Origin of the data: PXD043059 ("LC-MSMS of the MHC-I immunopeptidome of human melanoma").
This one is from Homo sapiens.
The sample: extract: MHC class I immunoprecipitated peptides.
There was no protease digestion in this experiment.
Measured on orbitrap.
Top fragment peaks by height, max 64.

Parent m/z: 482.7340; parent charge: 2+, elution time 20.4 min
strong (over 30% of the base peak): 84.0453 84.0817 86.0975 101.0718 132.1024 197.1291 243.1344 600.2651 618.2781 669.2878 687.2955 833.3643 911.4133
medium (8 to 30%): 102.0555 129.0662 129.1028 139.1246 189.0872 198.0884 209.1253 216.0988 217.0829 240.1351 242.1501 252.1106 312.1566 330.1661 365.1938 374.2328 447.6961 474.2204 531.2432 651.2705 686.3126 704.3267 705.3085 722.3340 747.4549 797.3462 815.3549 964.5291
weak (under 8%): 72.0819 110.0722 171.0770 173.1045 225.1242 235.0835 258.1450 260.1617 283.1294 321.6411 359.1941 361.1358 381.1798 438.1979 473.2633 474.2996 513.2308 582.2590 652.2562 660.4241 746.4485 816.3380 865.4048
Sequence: KETDGSSQI (near certain, 99%)
Mods: none; Calculated monoisotopic mass: 963.4509 Da; Intensity explained: 62%; Bonds covered: 7 of 8; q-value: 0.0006; Taxon: Homo sapiens; Observed mass: 963.453 Da
Fragment annotation: 84.05: Imm-E-H2O; 84.08: Imm-K-NH3; 86.10: Imm-L/I; 101.07: Imm-Q; 102.06: Imm-E; 132.10: y1+; 189.09: TD-CO internal; 198.09: SQ-H2O internal; 216.10: SQ internal; 217.08: TD internal; 240.14: b2-H2O+; 242.15: y2-H2O+; 243.13: y2-NH3+; 258.15: b2+; 260.16: y2+; 330.17: y3-NH3+; 359.19: b3+; 361.14: TDGS internal; 474.22: b4+; 513.23: b5-H2O+; 531.24: b5+; 600.27: b6-H2O+; 618.28: b6+; 687.30: b7-H2O+; 705.31: b7+; 815.35: b8-H2O+; 816.34: b8-NH3+; 833.36: b8+